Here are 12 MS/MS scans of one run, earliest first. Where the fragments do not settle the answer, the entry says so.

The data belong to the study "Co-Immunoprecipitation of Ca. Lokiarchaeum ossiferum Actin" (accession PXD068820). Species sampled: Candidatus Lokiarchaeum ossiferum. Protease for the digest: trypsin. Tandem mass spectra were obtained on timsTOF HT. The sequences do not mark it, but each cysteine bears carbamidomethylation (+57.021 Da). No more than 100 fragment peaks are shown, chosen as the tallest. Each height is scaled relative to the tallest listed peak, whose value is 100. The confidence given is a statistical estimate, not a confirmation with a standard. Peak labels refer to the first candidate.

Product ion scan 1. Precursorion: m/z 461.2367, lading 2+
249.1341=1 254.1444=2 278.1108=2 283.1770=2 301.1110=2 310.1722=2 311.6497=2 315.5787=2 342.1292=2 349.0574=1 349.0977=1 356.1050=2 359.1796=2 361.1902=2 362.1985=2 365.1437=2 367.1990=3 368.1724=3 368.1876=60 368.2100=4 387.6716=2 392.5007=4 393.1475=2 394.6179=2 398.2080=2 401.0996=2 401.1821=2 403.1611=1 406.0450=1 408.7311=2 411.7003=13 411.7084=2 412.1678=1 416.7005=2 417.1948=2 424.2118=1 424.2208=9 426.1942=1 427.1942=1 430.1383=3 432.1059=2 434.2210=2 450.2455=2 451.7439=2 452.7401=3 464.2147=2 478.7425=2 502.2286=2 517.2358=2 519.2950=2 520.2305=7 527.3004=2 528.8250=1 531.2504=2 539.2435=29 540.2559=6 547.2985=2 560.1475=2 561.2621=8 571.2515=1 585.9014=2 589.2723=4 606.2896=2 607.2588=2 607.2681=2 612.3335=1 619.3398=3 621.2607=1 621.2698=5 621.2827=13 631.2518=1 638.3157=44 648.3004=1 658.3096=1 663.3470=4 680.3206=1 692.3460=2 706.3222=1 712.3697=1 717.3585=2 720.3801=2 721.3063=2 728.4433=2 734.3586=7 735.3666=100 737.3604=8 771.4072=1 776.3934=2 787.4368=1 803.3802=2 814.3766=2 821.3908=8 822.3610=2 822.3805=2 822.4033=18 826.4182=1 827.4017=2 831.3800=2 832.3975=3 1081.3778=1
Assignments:
310.1722 y2
367.1990 y3
424.2208 y4
539.2435 y5
638.3157 y6
735.3666 y7
368.1876 y7²⁺
822.4033 y8
411.7003 y8²⁺
621.2827 y6-NH3
717.3585 y7-H2O
359.1796 y7-H2O²⁺
Top candidate: VSPVDGGYK
Confidence: 99%
Not ruled out: n/a

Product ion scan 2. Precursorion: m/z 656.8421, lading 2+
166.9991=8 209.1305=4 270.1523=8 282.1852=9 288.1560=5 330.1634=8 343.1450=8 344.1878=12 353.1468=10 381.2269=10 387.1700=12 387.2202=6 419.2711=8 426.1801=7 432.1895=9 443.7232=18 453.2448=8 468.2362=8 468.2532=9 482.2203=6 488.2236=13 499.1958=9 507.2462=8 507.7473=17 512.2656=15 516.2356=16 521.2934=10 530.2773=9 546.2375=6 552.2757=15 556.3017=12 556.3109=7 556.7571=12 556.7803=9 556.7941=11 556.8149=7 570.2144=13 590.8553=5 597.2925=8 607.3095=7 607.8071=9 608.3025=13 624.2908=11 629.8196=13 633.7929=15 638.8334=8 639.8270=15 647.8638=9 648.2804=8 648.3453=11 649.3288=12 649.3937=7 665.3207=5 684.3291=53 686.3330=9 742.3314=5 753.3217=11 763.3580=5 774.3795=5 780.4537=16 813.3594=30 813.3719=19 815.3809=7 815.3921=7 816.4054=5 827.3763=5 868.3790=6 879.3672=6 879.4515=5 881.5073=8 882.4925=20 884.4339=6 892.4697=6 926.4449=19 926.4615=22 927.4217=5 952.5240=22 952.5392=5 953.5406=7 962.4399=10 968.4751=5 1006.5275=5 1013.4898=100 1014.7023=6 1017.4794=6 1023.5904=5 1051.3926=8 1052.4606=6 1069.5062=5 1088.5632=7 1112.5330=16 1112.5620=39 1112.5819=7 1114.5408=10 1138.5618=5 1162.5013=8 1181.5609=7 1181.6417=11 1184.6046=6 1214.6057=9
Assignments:
780.4537 y6
881.5073 y7
952.5392 y8
1181.6417 y11
432.1895 b5
774.3795 b8
1138.5618 b11
521.2934 y4-H2O
468.2532 y8-NH3²⁺
1006.5275 y9-NH3
343.1450 b4-H2O
884.4339 b9-H2O
Top candidate: MASAATQLQVHR
Confidence: 65%
Not ruled out: something else, 35%

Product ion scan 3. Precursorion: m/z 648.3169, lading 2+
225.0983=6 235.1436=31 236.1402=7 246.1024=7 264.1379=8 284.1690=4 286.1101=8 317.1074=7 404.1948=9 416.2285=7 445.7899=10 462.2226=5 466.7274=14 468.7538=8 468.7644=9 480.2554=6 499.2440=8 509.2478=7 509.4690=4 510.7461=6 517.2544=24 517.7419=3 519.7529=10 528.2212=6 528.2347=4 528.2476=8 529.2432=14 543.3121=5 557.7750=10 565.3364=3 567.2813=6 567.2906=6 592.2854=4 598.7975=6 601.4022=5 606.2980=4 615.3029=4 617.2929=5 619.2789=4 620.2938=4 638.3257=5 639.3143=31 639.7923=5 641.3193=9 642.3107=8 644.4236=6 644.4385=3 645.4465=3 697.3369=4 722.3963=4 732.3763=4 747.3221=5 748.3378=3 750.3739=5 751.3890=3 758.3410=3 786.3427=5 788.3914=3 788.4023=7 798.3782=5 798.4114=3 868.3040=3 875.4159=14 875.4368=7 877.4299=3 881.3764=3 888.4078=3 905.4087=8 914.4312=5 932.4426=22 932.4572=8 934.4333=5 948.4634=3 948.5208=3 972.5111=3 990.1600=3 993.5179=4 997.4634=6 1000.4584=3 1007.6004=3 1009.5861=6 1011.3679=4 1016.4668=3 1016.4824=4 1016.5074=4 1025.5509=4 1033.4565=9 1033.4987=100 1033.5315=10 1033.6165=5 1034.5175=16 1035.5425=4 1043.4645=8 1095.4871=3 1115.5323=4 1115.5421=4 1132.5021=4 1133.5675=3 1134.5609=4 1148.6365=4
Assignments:
284.1690 y2
528.2476 y4
641.3193 y5
788.3914 y6
875.4159 y7
932.4426 y8
466.7274 y8²⁺
1033.4987 y9
517.2544 y9²⁺
914.4312 y8-H2O
1016.4668 y9-NH3
1115.5323 y10-NH3
557.7750 y10-H2O²⁺
750.3739 b7-H2O
235.1436 a2
639.3143 parent-H2O²⁺
639.7923 parent-NH3²⁺
Top candidate: YVTGSFIEDHK
Confidence: 99%
Not ruled out: n/a

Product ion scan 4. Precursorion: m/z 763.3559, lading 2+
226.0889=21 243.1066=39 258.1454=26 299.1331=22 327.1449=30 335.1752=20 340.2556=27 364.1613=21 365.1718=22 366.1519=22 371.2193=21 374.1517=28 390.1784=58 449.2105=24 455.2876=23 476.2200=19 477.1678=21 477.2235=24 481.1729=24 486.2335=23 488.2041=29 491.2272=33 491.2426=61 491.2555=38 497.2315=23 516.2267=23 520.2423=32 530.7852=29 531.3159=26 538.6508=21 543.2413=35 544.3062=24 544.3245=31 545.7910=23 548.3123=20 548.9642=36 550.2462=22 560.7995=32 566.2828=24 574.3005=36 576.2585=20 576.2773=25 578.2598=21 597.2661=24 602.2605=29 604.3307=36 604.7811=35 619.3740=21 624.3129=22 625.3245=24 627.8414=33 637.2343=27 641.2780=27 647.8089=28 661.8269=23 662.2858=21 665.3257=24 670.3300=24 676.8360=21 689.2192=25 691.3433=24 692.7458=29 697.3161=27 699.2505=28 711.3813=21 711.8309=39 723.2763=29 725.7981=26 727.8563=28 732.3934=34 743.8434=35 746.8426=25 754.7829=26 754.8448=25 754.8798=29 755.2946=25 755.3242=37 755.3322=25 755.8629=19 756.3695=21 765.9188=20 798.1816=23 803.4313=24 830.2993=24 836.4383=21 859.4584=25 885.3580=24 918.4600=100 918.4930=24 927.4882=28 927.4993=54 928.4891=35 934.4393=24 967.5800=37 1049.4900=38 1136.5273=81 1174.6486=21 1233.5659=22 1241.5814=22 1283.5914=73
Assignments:
491.2426 y4
604.3307 y5
732.3934 y6
803.4313 y7
918.4600 y8
1049.4900 y9
1136.5273 y10
1283.5914 y11
243.1066 b2
390.1784 b3
723.2763 b6
258.1454 y2-NH3
697.3161 y12-H2O²⁺
754.8448 parent-NH3²⁺
481.1729 internal FSMD
Top candidate: NQFSMDAQIDTQK
Confidence: 99%
Not ruled out: n/a

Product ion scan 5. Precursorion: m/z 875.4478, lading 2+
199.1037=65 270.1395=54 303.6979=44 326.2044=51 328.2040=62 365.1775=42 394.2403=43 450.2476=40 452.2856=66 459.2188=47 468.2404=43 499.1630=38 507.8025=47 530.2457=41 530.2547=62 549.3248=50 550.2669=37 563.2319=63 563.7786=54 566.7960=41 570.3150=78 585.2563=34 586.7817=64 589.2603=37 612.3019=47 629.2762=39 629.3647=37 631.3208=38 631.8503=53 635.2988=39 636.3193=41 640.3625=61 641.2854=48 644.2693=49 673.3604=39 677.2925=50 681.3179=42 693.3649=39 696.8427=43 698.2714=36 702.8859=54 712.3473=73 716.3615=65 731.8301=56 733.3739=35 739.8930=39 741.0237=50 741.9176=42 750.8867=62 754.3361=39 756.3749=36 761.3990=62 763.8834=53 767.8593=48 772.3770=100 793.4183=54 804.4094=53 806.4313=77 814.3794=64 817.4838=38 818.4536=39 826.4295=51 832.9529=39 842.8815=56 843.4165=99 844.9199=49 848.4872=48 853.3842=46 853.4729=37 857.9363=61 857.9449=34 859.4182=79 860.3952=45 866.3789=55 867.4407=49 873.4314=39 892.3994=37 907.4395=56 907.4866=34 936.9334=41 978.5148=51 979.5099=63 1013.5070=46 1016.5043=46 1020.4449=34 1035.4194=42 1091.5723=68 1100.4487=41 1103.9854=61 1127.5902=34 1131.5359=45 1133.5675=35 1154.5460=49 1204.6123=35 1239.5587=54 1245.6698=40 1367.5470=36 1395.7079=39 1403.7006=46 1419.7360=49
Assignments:
806.4313 y8
907.4866 y9
978.5148 y10
1419.7360 y14
804.4094 y16²⁺
530.2547 b6
772.3770 b8
843.4165 b9
641.2854 b7-H2O
1013.5070 b11-H2O
979.5099 y10+i
Top candidate: AASTAQEIATSLSSTPSK
Confidence: 90%
Not ruled out: n/a

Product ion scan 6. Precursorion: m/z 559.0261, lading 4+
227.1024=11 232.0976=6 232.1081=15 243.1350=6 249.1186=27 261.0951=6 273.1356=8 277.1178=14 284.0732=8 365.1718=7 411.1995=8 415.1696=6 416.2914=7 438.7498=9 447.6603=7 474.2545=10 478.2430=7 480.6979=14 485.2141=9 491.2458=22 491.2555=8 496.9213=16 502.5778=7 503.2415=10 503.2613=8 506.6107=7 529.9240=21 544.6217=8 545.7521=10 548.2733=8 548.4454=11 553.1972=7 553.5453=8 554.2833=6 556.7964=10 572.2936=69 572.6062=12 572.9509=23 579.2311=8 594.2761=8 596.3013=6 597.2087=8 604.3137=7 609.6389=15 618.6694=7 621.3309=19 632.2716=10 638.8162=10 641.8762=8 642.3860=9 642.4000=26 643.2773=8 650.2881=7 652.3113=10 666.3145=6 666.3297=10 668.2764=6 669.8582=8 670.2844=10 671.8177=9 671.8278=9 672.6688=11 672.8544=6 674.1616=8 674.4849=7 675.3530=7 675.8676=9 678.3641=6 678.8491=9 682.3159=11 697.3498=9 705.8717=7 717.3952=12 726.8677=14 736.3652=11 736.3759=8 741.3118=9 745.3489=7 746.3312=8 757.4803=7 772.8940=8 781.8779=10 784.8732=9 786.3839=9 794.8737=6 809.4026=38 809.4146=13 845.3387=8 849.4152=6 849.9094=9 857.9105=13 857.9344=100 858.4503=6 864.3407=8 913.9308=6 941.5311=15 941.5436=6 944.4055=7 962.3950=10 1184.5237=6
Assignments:
416.2914 y3
642.4000 y5
941.5436 y8
621.3309 y10²⁺
678.3641 y11²⁺
809.4026 y13²⁺
857.9344 y14²⁺
572.2936 y14³⁺
243.1350 b2
726.8677 y12-H2O²⁺
849.4152 y14-NH3²⁺
913.9308 y15-NH3²⁺
745.3489 b6-H2O
849.9094 y14-NH3²⁺+i
Top candidate: LEFEPFDNYHGELPEIRK
Confidence: 90%
Not ruled out: n/a

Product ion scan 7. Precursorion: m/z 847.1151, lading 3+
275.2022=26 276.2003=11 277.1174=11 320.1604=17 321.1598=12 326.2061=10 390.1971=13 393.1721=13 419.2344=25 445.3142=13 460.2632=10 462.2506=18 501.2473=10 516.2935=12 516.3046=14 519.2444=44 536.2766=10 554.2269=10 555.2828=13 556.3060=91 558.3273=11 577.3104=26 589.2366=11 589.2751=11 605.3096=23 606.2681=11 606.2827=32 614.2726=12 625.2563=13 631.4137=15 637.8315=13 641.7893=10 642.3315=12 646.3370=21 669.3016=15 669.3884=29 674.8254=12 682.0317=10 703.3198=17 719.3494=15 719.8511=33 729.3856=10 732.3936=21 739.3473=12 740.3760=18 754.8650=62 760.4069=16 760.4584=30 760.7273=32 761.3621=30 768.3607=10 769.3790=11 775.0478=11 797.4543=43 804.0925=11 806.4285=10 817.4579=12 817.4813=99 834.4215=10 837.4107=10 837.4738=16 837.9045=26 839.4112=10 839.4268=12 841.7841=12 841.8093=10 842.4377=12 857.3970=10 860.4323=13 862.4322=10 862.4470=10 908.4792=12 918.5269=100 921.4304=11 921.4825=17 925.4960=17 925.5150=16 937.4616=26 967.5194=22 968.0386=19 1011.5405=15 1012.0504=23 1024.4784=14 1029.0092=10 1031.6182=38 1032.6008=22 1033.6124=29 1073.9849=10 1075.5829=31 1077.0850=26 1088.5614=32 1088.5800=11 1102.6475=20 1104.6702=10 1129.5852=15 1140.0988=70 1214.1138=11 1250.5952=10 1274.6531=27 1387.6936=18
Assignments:
445.3142 y4
631.4137 y6
760.4584 y7
817.4813 y8
918.5269 y9
1031.6182 y10
516.3046 y10²⁺
1102.6475 y11
967.5194 y18²⁺
1075.5829 y20²⁺
1140.0988 y21²⁺
390.1971 b3
519.2444 b4
606.2827 b5
719.3494 b12²⁺
754.8650 b13²⁺
674.8254 b11-H2O²⁺
Top candidate: LFEESNFKIEEAALTGESVAVKK
Confidence: 99%
Not ruled out: n/a

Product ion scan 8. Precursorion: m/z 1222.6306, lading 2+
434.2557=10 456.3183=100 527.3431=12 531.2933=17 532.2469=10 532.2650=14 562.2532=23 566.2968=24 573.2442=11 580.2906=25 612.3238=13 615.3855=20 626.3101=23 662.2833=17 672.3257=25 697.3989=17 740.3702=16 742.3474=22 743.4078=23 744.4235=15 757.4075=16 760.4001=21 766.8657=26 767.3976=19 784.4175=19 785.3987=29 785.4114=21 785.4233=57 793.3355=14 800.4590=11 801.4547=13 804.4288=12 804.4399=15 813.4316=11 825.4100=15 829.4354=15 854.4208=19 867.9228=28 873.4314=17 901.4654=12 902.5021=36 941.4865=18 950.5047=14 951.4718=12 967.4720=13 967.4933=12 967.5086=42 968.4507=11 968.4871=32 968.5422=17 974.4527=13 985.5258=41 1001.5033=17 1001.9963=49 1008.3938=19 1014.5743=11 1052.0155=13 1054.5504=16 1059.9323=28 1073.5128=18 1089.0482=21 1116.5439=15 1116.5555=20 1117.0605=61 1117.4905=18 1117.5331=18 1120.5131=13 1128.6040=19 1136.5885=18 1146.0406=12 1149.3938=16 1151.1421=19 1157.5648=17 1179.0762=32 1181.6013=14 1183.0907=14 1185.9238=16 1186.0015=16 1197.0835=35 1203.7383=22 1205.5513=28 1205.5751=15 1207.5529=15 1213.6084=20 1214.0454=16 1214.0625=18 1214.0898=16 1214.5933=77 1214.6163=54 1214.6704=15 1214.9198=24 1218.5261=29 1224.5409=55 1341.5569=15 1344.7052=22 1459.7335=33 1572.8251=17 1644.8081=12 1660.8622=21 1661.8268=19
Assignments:
456.3183 y4
800.4590 y8
1014.5743 y10
1128.6040 y11
1344.7052 y13
1459.7335 y14
1572.8251 y15
951.4718 y18²⁺
1052.0155 y20²⁺
1116.5439 y21²⁺
672.3257 b6
785.3987 b7
985.5258 b9
1644.8081 b15
767.3976 b7-H2O
854.4208 b8-H2O
967.5086 b9-H2O
968.4871 b9-NH3
757.4075 a7
1213.6084 parent-H2O²⁺
1214.0898 parent-NH3²⁺
Top candidate: VIESNELSIDESNLTGESAPVLK
Confidence: 99%
Not ruled out: n/a

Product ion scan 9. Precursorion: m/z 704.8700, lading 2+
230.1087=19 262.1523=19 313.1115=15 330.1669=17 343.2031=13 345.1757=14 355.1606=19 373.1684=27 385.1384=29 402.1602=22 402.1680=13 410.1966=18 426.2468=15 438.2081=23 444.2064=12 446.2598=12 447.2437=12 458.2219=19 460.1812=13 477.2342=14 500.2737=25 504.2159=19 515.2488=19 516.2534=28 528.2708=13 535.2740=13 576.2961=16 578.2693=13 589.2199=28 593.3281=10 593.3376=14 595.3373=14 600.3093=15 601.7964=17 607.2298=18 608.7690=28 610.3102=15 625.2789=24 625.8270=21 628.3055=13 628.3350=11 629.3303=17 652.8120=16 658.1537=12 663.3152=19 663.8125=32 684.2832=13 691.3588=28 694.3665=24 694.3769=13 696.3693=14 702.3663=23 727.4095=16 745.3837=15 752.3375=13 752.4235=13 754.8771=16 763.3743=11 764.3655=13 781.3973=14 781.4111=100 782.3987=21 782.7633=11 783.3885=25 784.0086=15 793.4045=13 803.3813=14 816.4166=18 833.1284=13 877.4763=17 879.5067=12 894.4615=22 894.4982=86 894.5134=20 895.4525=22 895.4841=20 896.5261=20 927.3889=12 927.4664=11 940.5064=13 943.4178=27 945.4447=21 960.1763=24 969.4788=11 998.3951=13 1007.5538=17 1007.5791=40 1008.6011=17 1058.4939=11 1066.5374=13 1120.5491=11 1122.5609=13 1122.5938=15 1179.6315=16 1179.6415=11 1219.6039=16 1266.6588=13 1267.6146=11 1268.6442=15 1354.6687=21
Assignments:
446.2598 y4
593.3281 y5
694.3769 y6
781.4111 y7
894.4982 y8
1007.5791 y9
1122.5938 y10
1179.6315 y11
1266.6588 y12
402.1602 b5
515.2488 b6
628.3350 b7
816.4166 b9
576.2961 y5-NH3
877.4763 y8-NH3
610.3102 b7-H2O
696.3693 parent-NH3²⁺
Top candidate: AASGDIISTFELGK
Confidence: 99%
Not ruled out: n/a

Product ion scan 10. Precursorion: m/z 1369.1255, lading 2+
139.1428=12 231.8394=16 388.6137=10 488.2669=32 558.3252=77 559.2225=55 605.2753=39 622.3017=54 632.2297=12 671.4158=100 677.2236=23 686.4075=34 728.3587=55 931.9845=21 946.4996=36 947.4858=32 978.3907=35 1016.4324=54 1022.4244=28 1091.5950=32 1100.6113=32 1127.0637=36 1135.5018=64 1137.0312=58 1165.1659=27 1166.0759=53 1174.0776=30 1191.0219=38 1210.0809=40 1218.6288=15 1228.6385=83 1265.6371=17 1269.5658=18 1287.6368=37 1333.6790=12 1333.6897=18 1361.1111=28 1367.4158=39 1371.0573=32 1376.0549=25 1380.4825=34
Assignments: no assignments
Top candidate: no reliable match

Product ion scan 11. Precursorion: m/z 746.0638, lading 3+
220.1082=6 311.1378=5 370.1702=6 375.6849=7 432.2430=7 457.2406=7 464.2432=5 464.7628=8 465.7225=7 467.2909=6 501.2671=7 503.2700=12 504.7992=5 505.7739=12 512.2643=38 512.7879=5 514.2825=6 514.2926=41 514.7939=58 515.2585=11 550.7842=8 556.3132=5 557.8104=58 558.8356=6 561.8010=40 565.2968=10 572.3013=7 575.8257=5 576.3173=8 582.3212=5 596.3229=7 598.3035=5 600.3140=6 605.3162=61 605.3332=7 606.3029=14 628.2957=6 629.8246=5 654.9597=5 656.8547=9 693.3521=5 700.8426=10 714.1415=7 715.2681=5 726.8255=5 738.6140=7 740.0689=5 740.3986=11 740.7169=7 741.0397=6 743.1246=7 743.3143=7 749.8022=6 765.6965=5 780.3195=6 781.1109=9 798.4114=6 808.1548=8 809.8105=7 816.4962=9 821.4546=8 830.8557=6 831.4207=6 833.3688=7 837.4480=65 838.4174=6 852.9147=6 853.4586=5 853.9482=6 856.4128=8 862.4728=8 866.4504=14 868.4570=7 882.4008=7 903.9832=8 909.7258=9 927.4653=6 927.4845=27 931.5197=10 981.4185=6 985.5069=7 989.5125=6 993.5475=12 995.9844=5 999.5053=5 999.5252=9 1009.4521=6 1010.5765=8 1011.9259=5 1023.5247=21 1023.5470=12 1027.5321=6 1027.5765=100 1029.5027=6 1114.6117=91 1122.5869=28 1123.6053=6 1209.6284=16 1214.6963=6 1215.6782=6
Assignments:
432.2430 y4
816.4962 y8
1027.5765 y10
514.2926 y10²⁺
1114.6117 y11
557.8104 y11²⁺
467.2909 b4
582.3212 b5
837.4480 b8
1023.5247 b9
512.2643 b9²⁺
1122.5869 b10
561.8010 b10²⁺
1209.6284 b11
605.3162 b11²⁺
853.4586 b16²⁺
514.2825 y5-NH3
505.7739 y10-NH3²⁺
565.2968 b5-NH3
503.2700 b9-H2O²⁺
596.3229 b11-H2O²⁺
740.0689 parent-H2O³⁺
740.3986 parent-NH3³⁺
370.1702 internal SPNA
Top candidate: KPQIDPSAWVSPNATLVGDIK
Confidence: 90%
Not ruled out: n/a

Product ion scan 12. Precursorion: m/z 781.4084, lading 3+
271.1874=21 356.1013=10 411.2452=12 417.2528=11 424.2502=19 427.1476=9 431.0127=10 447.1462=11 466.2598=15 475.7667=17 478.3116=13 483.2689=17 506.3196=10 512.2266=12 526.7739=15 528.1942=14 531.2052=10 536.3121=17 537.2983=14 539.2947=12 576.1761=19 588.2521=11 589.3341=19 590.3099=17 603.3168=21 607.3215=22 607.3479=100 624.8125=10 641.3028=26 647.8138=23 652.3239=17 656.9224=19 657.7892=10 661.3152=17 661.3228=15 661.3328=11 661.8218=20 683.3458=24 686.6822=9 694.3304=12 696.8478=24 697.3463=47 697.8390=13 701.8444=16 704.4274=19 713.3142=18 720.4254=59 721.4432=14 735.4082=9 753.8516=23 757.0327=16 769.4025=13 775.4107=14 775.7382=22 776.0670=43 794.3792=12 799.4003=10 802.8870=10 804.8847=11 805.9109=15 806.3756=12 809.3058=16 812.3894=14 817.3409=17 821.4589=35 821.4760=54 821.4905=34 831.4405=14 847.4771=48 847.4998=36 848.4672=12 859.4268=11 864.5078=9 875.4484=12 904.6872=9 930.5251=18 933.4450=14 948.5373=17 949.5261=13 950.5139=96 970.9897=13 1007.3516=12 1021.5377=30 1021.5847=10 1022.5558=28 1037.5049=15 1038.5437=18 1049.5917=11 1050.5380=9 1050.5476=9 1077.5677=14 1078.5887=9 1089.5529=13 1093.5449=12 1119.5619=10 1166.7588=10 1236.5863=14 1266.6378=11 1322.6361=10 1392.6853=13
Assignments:
536.3121 y4
607.3479 y5
720.4254 y6
821.4760 y7
411.2452 y7²⁺
950.5139 y8
475.7667 y8²⁺
1021.5377 y9
697.8390 y12²⁺
1093.5449 y19²⁺
847.4771 b8
424.2502 b8²⁺
948.5373 b9
1077.5677 b10
539.2947 b10²⁺
661.3228 b12²⁺
1392.6853 b13
696.8478 b13²⁺
589.3341 y5-H2O
590.3099 y5-NH3
1119.5619 y10-NH3
624.8125 y11-NH3²⁺
930.5251 b9-H2O
652.3239 b12-H2O²⁺
802.8870 b15-H2O²⁺
859.4268 b16-H2O²⁺
1089.5529 b20-H2O²⁺
775.4107 parent-H2O³⁺
775.7382 parent-NH3³⁺
661.8218 b12²⁺+i
776.0670 parent-NH3³⁺+i
Top candidate: GVIVHPMITEEDAETIAEFLK
Confidence: 99%
Not ruled out: n/a